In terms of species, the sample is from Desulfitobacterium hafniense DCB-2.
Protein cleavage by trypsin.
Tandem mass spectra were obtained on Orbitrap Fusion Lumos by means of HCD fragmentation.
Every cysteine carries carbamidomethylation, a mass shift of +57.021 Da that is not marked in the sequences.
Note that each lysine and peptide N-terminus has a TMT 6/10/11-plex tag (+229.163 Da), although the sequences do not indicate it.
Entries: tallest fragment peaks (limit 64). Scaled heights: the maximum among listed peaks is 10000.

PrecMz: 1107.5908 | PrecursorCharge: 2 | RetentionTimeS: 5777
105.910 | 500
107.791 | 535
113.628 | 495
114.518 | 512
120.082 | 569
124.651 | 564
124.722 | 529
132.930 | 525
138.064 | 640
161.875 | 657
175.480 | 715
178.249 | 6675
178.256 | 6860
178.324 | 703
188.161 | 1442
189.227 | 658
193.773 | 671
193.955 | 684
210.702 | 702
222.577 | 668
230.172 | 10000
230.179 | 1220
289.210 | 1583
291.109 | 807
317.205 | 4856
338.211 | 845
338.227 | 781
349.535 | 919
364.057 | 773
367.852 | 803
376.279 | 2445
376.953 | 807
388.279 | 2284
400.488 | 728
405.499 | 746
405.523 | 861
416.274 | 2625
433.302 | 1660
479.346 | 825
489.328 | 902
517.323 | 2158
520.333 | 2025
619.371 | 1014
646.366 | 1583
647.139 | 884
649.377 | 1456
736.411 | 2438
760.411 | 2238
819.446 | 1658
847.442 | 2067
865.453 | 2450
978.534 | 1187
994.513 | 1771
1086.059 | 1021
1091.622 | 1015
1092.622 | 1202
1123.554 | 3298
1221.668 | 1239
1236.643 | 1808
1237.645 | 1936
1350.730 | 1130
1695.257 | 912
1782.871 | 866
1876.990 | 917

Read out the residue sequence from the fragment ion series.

Given a precursor m/z of 1107.5908 and a charge of 2+, the neutral mass equals 2213.167 Da.

The y series goes from the C-terminus, and its starting value is water plus a proton (19.018):
y1 376.279: +357.261 = K(+229.16)
y2 433.302: +57.023 = G
y3 520.333: +87.031 = S
y4 649.377: +129.044 = E
y5 736.411: +87.034 = S
y6 865.453: +129.042 = E
y7 978.534: +113.081 = L/I
y8 1091.622: +113.088 = L/I
From the final y ion to the full peptide (MH+): 1122.55 = a gap, left open

With a proton (1.007) as the starting point, the b ladder from the N-terminus reads:
b1 317.205: +316.198 = S with the terminal +229.16
b2 416.274: +99.069 = V
b3 517.323: +101.049 = T
b4 646.366: +129.043 = E
b5 760.411: +114.045 = N
b6 847.442: +87.031 = S
b7 994.513: +147.071 = F
b8 1123.554: +129.041 = E
b9 1236.643: +113.089 = L/I

Record: peptide SVTENSFELIESESGK, matched; mass 2213.147 Da, calculated. The steps do not tell L from I, so the letters chosen there are not shown by the ladders.

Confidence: 99%
Matched peaks: 376.28 [y(1)]; 433.30 [y(2)]; 520.33 [y(3)]; 649.38 [y(4)]; 736.41 [y(5)]; 865.45 [y(6)]; 978.53 [y(7)]; 1091.62 [y(8)]; 317.21 [b(1)]; 416.27 [b(2)]; 517.32 [b(3)]; 646.37 [b(4)]; 760.41 [b(5)]; 847.44 [b(6)]; 994.51 [b(7)]; 1123.55 [b(8)]; 1236.64 [b(9)]; 289.21 [a(1)]; 388.28 [a(2)]; 489.33 [a(3)]; 819.45 [a(6)]; 120.08 [imm. F]; 230.17 [intact tag]; 1092.62 [y(8) isotope]; 1237.65 [b(9) isotope]